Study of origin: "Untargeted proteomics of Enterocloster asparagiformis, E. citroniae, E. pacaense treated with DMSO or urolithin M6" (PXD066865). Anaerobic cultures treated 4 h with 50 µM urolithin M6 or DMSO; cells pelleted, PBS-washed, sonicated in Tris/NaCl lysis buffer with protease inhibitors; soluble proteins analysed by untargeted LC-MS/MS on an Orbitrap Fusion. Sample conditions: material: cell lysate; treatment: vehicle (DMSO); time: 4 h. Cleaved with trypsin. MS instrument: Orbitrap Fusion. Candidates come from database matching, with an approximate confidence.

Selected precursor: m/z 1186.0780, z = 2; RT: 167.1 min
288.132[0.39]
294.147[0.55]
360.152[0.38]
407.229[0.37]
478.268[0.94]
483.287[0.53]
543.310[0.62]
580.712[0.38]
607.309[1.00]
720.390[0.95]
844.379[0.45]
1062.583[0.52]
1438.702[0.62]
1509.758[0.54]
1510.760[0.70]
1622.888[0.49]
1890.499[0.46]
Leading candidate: ASFAEDQLADNFQTLIEAIM(ox)K
Confidence in the match: 90%
Mods: oxidation on M20 | Chemical formula: C104H163N25O36S | Monoisotopic mass: 2370.1413 Da | Precursor error: +0.1 ppm | Protein match: Large ribosomal subunit protein uL1 (rplA, C0DBQ8) | Position in protein: 178-198 | Species: [Clostridium] asparagiforme
Identified fragments:
ion	m/z
b3-H2O	288.132
y2	294.147
y3	407.229
y4	478.268
y5-CH4SO	543.310
y5	607.309
y6	720.390
b8-H2O	844.379
y9	1062.583
y13	1509.758
y13 M+1	1510.760